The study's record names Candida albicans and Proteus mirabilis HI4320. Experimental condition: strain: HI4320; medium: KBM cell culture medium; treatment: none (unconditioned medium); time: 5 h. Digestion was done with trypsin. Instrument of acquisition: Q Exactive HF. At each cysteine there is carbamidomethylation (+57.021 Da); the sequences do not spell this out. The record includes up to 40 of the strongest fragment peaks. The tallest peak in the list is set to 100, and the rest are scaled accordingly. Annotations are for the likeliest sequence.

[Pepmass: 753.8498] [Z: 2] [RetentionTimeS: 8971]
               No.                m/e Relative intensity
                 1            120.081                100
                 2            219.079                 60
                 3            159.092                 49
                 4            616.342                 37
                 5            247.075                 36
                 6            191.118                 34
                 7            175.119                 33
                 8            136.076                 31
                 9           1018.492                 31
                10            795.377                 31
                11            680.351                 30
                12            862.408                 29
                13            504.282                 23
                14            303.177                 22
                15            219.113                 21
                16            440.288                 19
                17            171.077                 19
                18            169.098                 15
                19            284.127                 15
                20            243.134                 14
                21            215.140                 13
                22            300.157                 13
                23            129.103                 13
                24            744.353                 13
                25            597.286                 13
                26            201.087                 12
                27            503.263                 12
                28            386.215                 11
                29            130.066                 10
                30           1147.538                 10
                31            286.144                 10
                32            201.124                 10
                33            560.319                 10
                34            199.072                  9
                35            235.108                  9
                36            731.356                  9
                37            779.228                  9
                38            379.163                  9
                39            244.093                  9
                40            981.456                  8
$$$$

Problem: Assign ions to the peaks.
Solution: 175.119 y1, 303.177 y2, 503.263 y4, 616.342 y5, 731.356 y6, 862.408 y7, 1018.492 y9, 1147.538 y10, 247.075 b2, 219.079 a2, 300.157 internal-LEG

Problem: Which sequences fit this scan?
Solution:
1. DMLEGVMDIAEQR (high, 99%)

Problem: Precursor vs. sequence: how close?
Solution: Calculated m/z 753.8500 implies an error of -0.2 ppm.